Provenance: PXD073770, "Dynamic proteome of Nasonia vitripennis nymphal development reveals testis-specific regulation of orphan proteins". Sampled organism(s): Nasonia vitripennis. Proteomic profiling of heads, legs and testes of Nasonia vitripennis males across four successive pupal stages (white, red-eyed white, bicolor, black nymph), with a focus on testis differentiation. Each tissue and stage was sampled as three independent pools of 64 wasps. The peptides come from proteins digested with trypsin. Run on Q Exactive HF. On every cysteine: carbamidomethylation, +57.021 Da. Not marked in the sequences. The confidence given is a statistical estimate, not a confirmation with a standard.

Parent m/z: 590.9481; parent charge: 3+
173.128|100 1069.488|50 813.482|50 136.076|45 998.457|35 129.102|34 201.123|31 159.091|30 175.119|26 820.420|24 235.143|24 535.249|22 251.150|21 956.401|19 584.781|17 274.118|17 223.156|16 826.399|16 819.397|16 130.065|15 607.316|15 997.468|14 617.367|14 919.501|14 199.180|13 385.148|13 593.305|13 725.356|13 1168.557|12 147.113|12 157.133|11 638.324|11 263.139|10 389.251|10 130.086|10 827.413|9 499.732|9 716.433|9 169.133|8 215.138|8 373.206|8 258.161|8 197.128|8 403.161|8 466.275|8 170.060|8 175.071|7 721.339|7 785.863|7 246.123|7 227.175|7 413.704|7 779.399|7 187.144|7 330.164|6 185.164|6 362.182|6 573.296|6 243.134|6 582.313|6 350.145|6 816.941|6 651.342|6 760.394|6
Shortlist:
* SLESWVAGDTSGDYKR, probability 0.99
Mods: none
Monoisotopic mass: 1769.8220 Da
Mass error: +0.2 ppm
Intensity explained: 51%
Bond coverage: 10 of 15
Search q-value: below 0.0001
Protein: Annexin (100113651, A0A7M7GD71)
Residues: 301-316
Marked peaks:
175.119,y1 +R
466.275,y3 +YK
638.324,y5 +GD
725.356,y6 +S
826.399,y7 +T
413.704,y7^2
998.457,y9 +GD
499.732,y9^2
1069.488,y10 +A
535.249,y10^2
1168.557,y11 +V
584.781,y11^2
721.339,y13^2 +SW
785.863,y14^2 +E
201.123,b2 +SL
330.164,b3 +E
173.128,a2
215.138,int(LE-CO)
243.134,int(LE)
246.123,int(SW-CO)
274.118,int(SW)
385.148,int(ESW-H2O)
403.161,int(ESW)
136.076,Y immonium
159.091,W immonium
Apparently also in the isolation window: HLEINPDHPVIDTLR, charge 3, m/z 590.32; its peaks: b2 251.150, y3 389.251, b5 607.316, y6 716.433, y7 813.482, b7 819.397